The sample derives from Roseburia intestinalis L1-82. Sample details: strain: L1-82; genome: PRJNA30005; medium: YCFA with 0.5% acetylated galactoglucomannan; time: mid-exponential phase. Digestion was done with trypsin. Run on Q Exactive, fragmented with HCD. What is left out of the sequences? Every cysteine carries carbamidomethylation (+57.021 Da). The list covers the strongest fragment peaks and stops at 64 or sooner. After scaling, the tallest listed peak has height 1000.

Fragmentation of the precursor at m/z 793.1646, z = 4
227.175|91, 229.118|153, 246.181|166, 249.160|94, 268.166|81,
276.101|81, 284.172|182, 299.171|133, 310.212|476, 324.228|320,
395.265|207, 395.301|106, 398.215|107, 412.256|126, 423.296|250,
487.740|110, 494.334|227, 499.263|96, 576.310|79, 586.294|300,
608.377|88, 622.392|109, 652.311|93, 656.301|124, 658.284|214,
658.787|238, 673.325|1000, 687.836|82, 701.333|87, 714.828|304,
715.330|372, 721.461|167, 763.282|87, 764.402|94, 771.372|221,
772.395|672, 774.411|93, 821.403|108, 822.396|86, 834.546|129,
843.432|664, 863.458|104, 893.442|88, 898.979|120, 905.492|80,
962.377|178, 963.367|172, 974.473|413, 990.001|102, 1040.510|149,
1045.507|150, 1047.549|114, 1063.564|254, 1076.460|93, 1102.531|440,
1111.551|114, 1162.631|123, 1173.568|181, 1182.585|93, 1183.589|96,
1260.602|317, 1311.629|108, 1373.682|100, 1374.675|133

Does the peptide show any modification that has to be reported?
Yes. Mods: oxidation on M16.

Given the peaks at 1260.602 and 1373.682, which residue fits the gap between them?
Subtraction gives 113.080, which matches the residue mass of leucine or isoleucine (L/I) (113.084).

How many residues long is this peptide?
Its length is 32 residues.

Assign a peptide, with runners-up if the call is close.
{"VPIIAGGLITDKEDVM[Oxidation]GALSAGAMAVSSTNHK": "high"}

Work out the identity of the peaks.
y2 +HK	284.172
y3 +N	398.215
y4 +T	499.263
y5 +S	586.294
y6 +S	673.325
y7 +V	772.395
y8 +A	843.432
y9 +M	974.473
y9²⁺	487.740
y10 +A	1045.507
y11 +G	1102.531
y12 +A	1173.568
y13 +S	1260.602
y14 +L	1373.682
b3 +VPI	310.212
b4 +I	423.296
b5 +A	494.334
b7 +GG	608.377
b8 +L	721.461
b9 +I	834.546
b17²⁺	863.458
b18²⁺ +A	898.979
y6-NH3	656.301
a4	395.301
int II	227.175
int M[Oxidation]GA	276.101
int IAGG	299.171
int PII	324.228
int PIIA	395.265
y14 13C	1374.675

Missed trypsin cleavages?
1 altogether: after K12.

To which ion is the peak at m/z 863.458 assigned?
For m/z 863.458, the assignment is b17²⁺: the first 17 residues (VPIIAGGLITDKEDVMG), charge 2+.

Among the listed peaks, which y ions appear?
y2, y3, y4, y5, y6, y7, y8, y9, y10, y11, y12, y13 and y14.